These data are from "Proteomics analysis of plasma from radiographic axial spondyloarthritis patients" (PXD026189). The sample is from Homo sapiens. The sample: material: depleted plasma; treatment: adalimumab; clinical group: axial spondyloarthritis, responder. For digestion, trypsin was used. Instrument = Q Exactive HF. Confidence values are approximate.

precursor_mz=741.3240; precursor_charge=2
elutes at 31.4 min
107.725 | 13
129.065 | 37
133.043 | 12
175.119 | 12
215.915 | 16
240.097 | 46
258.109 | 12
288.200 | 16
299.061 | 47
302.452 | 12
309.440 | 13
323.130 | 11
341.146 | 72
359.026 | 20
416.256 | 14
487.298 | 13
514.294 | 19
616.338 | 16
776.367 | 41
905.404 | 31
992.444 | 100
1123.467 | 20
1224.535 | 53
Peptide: EQTMSEC(cam)EAGALR [0.99]
Modifications: carbamidomethylation on C7 | Elemental formula: C57H96N18O24S2 | Monoisotopic mass: 1480.6286 Da | Precursor error: +3.3 ppm | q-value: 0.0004 | Protein: Complement component C7 (C7, P10643) | Species: Homo sapiens | Residues the ladder does not order: E1-Q2, G10-A11
Assignments:
129.065	internal AG
133.043	immonium C(cam)
175.119	y1
240.097	b2-H2O
258.109	b2
288.200	y2
341.146	b3-H2O
416.256	y4
487.298	y5
616.338	y6
776.367	y7
905.404	y8
992.444	y9
1123.467	y10
1224.535	y11